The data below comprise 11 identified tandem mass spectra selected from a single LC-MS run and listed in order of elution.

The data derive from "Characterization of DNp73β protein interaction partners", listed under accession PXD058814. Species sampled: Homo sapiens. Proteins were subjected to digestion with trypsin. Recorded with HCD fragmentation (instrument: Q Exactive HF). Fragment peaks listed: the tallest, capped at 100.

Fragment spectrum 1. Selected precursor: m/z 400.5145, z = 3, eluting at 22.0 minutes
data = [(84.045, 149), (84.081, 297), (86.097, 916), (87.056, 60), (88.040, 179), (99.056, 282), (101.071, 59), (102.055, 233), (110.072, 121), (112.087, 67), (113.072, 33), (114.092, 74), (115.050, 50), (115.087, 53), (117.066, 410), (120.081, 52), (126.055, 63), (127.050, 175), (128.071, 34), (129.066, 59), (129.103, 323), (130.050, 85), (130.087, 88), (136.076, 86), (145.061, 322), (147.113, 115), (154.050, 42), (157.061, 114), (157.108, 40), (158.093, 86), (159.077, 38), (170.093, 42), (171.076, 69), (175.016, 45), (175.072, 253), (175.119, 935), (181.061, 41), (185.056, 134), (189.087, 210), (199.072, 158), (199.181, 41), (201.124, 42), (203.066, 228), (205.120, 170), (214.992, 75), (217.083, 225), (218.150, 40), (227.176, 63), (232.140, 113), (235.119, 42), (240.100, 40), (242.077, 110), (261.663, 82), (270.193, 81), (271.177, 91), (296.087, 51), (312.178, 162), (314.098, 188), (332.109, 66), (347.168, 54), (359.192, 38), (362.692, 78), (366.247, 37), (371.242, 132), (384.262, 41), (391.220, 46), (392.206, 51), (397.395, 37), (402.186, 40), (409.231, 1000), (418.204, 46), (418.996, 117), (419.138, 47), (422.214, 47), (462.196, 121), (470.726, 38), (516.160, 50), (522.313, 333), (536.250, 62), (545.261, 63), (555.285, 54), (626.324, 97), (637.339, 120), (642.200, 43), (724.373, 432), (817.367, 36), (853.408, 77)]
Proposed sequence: GSDSESDLPHR
Posterior probability: 0.99
Matched intensity: 67%; Observed mass: 1198.522 Da
Fragment assignments: 175.12 y1 | 312.18 y2 | 409.23 y3 | 205.12 y3²⁺ | 522.31 y4 | 261.66 y4²⁺ | 637.34 y5 | 724.37 y6 | 362.69 y6²⁺ | 853.41 y7 | 470.73 y8²⁺ | 145.06 b2 | 157.11 y1-H2O | 158.09 y1-NH3 | 391.22 y3-H2O | 392.21 y3-NH3 | 418.20 y7-H2O²⁺ | 127.05 b2-H2O | 242.08 b3-H2O | 117.07 a2 | 175.07 int. SD-CO | 185.06 int. SD-H2O | 189.09 int. SE-CO | 199.07 int. SE-H2O | 203.07 int. SD | 217.08 int. SE | 235.12 int. PH | 314.10 int. DSE-H2O | 332.11 int. DSE | 419.14 int. SDSE | 84.05 imm(E-H2O) | 86.10 imm(L/I) | 88.04 imm(D) | 102.06 imm(E) | 110.07 imm(H) | 112.09 imm(R-NH3)

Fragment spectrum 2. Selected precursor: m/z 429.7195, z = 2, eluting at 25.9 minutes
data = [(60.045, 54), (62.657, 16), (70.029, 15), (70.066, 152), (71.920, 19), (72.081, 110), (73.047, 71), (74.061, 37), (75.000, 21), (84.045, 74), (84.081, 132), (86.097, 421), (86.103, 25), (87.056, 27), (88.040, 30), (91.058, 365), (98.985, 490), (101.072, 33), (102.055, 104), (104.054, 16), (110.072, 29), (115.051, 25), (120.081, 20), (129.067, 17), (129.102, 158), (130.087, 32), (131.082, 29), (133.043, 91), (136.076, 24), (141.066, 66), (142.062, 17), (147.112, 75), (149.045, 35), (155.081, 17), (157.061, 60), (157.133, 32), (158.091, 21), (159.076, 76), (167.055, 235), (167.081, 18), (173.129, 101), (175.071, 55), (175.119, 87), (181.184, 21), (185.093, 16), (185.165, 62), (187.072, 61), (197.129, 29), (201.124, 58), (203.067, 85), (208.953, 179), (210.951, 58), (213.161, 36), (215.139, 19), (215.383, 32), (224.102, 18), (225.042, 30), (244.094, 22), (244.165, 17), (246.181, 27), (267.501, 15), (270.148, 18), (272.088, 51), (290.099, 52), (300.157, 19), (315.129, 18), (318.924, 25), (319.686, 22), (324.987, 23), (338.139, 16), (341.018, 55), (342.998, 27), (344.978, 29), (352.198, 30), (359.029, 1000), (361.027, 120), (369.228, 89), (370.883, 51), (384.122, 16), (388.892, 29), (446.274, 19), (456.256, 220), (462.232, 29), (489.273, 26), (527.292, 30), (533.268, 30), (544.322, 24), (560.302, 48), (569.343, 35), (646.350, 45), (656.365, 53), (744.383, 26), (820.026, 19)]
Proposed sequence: SDSLSPPR
Posterior probability: 0.99
Matched intensity: 21%; Observed mass: 857.424 Da
Fragment assignments: 175.12 y1 | 369.23 y3 | 456.26 y4 | 569.34 y5 | 203.07 b2 | 290.10 b3 | 158.09 y1-NH3 | 352.20 y3-NH3 | 319.69 y6-H2O²⁺ | 272.09 b3-H2O | 60.05 a1 | 175.07 a2 | 70.07 imm(P) | 86.10 imm(L/I) | 88.04 imm(D)

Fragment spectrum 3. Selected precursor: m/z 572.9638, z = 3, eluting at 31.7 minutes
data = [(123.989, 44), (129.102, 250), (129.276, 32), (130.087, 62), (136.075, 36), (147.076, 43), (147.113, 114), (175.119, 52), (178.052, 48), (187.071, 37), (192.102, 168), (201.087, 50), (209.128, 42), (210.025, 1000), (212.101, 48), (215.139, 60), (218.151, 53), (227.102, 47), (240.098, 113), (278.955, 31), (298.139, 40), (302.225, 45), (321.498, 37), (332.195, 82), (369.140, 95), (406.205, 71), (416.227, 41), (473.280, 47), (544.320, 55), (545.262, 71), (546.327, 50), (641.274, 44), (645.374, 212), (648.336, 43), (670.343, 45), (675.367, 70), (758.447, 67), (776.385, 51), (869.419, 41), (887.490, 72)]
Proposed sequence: KLPAENGSSSAETLNAK
Posterior probability: 0.90
Matched intensity: 19%; Observed mass: 1715.870 Da
Fragment assignments: 147.11 y1 | 218.15 y2 | 332.20 y3 | 546.33 y5 | 675.37 y6 | 129.10 y1-H2O | 130.09 y1-NH3

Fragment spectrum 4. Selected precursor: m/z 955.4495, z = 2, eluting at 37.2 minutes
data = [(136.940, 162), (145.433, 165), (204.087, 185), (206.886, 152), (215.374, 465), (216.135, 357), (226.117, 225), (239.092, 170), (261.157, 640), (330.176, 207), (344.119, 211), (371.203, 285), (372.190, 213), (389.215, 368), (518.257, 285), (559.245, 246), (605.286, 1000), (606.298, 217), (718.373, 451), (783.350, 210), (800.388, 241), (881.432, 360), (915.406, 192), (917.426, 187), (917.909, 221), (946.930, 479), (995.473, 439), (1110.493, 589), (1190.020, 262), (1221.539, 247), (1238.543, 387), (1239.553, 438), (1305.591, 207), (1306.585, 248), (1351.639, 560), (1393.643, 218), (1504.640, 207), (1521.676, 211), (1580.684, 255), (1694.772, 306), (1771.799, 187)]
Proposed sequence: SKNNDLQDNYLSEQNK
Posterior probability: 0.99
Matched intensity: 76%; Observed mass: 1908.884 Da
Fragment assignments: 261.16 y2 | 389.22 y3 | 518.26 y4 | 605.29 y5 | 718.37 y6 | 881.43 y7 | 995.47 y8 | 1110.49 y9 | 1238.54 y10 | 1351.64 y11 | 1694.77 y14 | 216.14 b2 | 330.18 b3 | 559.25 b5 | 800.39 b7 | 915.41 b8 | 1305.59 b11 | 1521.68 b13 | 371.20 y3-H2O | 372.19 y3-NH3 | 1221.54 y10-NH3 | 783.35 b7-NH3 | 1504.64 b13-NH3 | 946.93 precursor-NH3²⁺ | 344.12 int. NND | 1239.55 y10 iso1 | 1306.59 b11 iso1

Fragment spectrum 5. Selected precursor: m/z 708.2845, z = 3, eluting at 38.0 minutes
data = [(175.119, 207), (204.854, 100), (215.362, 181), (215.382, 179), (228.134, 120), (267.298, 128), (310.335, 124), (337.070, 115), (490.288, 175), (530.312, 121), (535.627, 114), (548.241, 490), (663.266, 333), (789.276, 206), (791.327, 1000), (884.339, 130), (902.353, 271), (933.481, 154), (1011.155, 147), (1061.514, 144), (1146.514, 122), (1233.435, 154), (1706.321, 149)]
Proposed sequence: EPASC(+57.02)EDLC(+57.02)GGGVGADGGGSDR
Posterior probability: 0.90
Matched intensity: 60%; Observed mass: 2121.832 Da
Fragment assignments: 175.12 y1 | 548.24 y6 | 663.27 y7 | 791.33 y9 | 789.28 b7 | 902.35 b8 | 1233.44 b12 | 884.34 b8-H2O | 228.13 int. VGA

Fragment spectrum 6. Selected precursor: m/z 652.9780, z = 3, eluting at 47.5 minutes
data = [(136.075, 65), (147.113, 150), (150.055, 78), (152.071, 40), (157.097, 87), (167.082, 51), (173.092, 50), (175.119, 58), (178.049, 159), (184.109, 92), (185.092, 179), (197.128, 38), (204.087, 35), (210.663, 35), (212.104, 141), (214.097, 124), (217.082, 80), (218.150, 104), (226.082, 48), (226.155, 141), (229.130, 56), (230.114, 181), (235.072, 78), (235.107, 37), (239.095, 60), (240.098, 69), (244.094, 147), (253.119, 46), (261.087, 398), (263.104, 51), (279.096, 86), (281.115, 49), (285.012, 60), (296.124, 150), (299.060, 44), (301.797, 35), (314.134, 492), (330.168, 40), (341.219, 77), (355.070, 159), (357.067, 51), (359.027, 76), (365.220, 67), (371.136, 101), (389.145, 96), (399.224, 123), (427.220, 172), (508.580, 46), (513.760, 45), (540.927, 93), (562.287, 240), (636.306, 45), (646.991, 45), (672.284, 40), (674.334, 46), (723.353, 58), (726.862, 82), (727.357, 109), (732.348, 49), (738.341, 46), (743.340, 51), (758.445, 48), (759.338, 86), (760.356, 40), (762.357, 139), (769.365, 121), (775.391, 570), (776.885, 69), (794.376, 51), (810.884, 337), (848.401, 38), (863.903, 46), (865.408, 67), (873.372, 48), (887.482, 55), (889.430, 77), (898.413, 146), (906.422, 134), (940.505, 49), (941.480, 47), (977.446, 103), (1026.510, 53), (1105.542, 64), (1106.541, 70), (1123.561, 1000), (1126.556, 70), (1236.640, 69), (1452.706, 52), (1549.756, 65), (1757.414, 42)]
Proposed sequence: ELYPYWISALDTQDDK
Posterior probability: 0.90
Matched intensity: 16%; Observed mass: 1955.912 Da
Fragment assignments: 147.11 y1 | 253.12 y4²⁺ | 1105.54 y10 | 1123.56 b9 | 1236.64 b10 | 1452.71 b12 | 646.99 precursor-H2O³⁺ | 136.08 imm(Y) | 1106.54 y10 iso1

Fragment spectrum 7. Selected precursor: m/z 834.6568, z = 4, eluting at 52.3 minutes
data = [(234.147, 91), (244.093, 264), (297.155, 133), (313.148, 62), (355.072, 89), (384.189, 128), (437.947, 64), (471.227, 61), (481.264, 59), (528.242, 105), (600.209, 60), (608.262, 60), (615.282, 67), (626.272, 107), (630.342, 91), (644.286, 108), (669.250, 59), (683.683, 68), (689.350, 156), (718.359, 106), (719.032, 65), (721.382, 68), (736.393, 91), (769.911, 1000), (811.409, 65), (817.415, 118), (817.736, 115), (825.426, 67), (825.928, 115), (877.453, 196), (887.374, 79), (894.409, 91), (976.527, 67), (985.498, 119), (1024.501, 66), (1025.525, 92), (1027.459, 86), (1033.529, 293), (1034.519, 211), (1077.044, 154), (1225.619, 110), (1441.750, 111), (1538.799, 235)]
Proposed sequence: DQPDGSSLSPAQSPSQSQPPAASSLREPGLESK
Posterior probability: 0.90
Matched intensity: 64%; Observed mass: 3334.598 Da
Fragment assignments: 234.15 y2 | 630.34 y6 | 1441.75 y14 | 721.38 y14²⁺ | 481.26 y14³⁺ | 1538.80 y15 | 769.91 y15²⁺ | 877.45 y17²⁺ | 1033.53 y20²⁺ | 689.35 y20³⁺ | 1077.04 y21²⁺ | 718.36 y21³⁺ | 244.09 b2 | 887.37 b9 | 825.43 y16-NH3²⁺ | 669.25 b7-H2O | 313.15 a3 | 297.16 int. PAQ | 384.19 int. SPAQ | 528.24 int. PSQSQ | 825.93 y16-NH3²⁺ iso1

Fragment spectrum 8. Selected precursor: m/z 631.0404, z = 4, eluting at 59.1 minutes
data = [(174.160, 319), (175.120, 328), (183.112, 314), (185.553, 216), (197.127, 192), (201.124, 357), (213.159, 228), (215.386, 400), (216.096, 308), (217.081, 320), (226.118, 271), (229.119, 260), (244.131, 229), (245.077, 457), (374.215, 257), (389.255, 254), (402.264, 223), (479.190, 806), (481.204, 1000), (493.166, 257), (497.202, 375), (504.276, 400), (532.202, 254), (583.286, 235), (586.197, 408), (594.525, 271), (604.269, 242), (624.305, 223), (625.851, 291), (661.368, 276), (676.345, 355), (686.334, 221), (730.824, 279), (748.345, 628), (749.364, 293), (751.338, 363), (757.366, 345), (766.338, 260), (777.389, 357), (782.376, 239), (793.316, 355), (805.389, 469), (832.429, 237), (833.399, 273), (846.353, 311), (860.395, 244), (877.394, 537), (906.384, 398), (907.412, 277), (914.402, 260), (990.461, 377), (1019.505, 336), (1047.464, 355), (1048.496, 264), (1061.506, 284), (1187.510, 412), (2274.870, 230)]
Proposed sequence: FPDEDEILEKDEALEDEDNKK
Posterior probability: 0.90
Matched intensity: 19%; Observed mass: 2520.132 Da
Fragment assignments: 389.26 y3 | 504.28 y4 | 748.35 y6 | 877.39 y7 | 990.46 y8 | 1061.51 y9 | 846.35 b7 | 730.82 b12²⁺ | 766.34 b13²⁺ | 244.13 y4-NH3²⁺

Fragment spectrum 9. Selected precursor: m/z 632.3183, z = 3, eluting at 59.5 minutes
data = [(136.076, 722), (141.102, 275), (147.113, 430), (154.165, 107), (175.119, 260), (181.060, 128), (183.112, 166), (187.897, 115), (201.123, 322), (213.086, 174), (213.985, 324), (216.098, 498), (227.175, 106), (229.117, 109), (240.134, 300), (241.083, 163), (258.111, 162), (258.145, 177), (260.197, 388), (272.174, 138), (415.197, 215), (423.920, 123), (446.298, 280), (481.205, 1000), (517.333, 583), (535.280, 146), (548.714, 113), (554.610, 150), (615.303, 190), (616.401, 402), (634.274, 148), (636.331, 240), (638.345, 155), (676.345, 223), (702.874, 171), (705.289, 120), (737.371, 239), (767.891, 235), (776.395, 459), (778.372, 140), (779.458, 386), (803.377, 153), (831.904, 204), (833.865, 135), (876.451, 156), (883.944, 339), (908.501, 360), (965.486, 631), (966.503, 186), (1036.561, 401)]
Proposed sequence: GASQEEEKGAEYVASVLK
Posterior probability: 0.99
Matched intensity: 49%; Observed mass: 1893.933 Da
Fragment assignments: 147.11 y1 | 260.20 y2 | 446.30 y4 | 517.33 y5 | 616.40 y6 | 779.46 y7 | 908.50 y8 | 1036.56 y10 | 776.40 y14²⁺ | 883.94 y16²⁺ | 216.10 b3 | 638.35 y12-H2O²⁺ | 702.87 y13-H2O²⁺ | 767.89 y14-NH3²⁺ | 831.90 y15-NH3²⁺ | 240.13 int. EK-H2O | 258.15 int. EK | 136.08 imm(Y)

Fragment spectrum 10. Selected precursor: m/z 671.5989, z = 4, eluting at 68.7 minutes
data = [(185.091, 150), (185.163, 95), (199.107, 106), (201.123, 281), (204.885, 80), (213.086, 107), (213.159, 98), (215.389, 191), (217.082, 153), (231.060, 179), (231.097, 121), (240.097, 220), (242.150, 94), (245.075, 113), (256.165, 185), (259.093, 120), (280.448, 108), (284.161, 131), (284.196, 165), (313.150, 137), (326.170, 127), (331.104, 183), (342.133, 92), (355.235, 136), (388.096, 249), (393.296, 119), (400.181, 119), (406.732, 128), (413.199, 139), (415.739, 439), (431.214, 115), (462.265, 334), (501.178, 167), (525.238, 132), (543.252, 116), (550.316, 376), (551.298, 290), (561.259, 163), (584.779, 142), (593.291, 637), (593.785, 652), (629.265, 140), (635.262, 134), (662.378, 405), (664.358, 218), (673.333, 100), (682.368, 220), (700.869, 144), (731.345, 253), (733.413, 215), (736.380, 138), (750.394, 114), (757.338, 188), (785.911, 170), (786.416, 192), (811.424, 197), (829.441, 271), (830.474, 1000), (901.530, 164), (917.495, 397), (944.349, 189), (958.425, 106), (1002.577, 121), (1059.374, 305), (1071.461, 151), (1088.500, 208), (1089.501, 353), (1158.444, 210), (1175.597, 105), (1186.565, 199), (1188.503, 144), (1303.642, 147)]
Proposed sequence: VTTEIQLPSQSPVEEQSPASLSSLR
Posterior probability: 0.90
Matched intensity: 30%; Observed mass: 2682.366 Da
Fragment assignments: 462.27 y4 | 662.38 y6 | 733.41 y7 | 830.47 y8 | 415.74 y8²⁺ | 917.50 y9 | 1303.64 y12 | 750.39 y14²⁺ | 201.12 b2 | 431.21 b4 | 406.73 y8-H2O²⁺ | 284.16 b3-H2O | 413.20 b4-H2O | 313.15 int. PSQ | 326.17 int. PVE | 355.24 int. IQL | 400.18 int. PSQS

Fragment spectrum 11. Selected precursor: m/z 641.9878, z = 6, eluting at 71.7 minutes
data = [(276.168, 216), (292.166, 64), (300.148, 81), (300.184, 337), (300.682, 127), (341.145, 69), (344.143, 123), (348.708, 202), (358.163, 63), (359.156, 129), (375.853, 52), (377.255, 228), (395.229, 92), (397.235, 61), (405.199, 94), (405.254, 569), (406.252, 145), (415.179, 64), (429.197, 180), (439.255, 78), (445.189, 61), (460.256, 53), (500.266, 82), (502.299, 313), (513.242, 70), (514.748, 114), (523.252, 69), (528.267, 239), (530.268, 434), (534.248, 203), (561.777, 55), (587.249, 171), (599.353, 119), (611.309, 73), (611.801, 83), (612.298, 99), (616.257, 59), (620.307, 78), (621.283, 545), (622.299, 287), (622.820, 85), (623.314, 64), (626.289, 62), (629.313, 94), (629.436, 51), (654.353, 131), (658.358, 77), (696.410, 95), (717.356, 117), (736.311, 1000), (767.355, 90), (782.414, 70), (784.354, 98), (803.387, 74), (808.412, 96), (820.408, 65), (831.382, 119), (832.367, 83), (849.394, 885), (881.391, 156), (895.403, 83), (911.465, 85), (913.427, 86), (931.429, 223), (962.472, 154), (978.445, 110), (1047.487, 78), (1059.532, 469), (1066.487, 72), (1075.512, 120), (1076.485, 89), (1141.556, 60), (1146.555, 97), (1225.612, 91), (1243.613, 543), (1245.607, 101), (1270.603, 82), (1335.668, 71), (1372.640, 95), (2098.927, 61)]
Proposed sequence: ALDEVTSSQPPPLPPPPPPAQETQEPSPILDSEETR
Posterior probability: 0.90
Matched intensity: 58%; Observed mass: 3845.883 Da
Fragment assignments: 276.17 y2 | 534.25 y4 | 621.28 y5 | 736.31 y6 | 849.39 y7 | 962.47 y8 | 1059.53 y9 | 530.27 y9²⁺ | 1146.56 y10 | 1243.61 y11 | 1372.64 y12 | 429.20 b4 | 528.27 b5 | 629.31 b6 | 803.39 b8 | 931.43 b9 | 1335.67 b13 | 831.38 y7-H2O | 832.37 y7-NH3 | 1225.61 y11-H2O | 611.31 b6-H2O | 913.43 b9-H2O | 292.17 int. PPP | 341.15 int. QET-H2O | 344.14 int. DEV | 358.16 int. LDE | 359.16 int. QET | 395.23 int. PSPI | 439.26 int. PILD | 445.19 int. DEVT | 460.26 int. PPPPA | 502.30 int. PPPLP | 523.25 int. PPAQE | 599.35 int. PPPLPP | 620.31 int. PPPAQE